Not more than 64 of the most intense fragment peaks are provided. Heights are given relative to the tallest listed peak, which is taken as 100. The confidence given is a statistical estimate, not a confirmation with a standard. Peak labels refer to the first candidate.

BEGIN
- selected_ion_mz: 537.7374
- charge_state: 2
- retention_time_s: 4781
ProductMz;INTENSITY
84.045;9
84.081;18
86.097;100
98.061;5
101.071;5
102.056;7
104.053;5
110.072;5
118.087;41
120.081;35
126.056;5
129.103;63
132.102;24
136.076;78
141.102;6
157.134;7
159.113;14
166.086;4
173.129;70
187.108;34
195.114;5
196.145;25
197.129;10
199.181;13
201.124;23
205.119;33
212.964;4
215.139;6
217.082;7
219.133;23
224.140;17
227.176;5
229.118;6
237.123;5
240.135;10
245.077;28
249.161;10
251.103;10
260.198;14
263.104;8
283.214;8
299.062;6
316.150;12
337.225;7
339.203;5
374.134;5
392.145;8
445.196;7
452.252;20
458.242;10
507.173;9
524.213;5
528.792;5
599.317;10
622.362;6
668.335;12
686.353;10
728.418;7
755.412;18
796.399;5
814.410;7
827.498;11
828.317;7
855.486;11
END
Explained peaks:
m/z 84.045: immonium E-H2O
m/z 86.097: immonium L/I
m/z 102.056: immonium E
m/z 118.087: y1
m/z 120.081: immonium F
m/z 136.076: immonium Y
m/z 173.129: a2
m/z 187.108: y2-H2O
m/z 201.124: b2
m/z 205.119: y2
m/z 217.082: internal-DE-CO
m/z 229.118: internal-LD
m/z 245.077: internal-DE
m/z 251.103: internal-YS
m/z 263.104: internal-FD
m/z 316.150: b3
m/z 374.134: internal-DEF-H2O
m/z 392.145: internal-DEF
m/z 445.196: b4
m/z 507.173: internal-DEFD
Candidate: SLDEFDYSV 99%
PTMs: none
Monoisotopic mass: 1073.4553 Da
Mass error: +4.6 ppm
Explained intensity: 53%
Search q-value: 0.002
From protein: Ubiquitin conjugation factor E4 A (UBE4A, Q14139)
Location: 57-65
Observed mass: 1073.460 Da
Order not fixed by the main ion series: S1-L2, F5-Y7

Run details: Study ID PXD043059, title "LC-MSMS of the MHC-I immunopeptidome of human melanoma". Material from Homo sapiens was analysed. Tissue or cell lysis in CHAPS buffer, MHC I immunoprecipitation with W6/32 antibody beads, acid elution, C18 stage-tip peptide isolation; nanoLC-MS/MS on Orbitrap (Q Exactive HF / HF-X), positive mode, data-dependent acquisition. Recorded for this sample: extract: MHC class I immunoprecipitated peptides. The samples were not digested with a protease.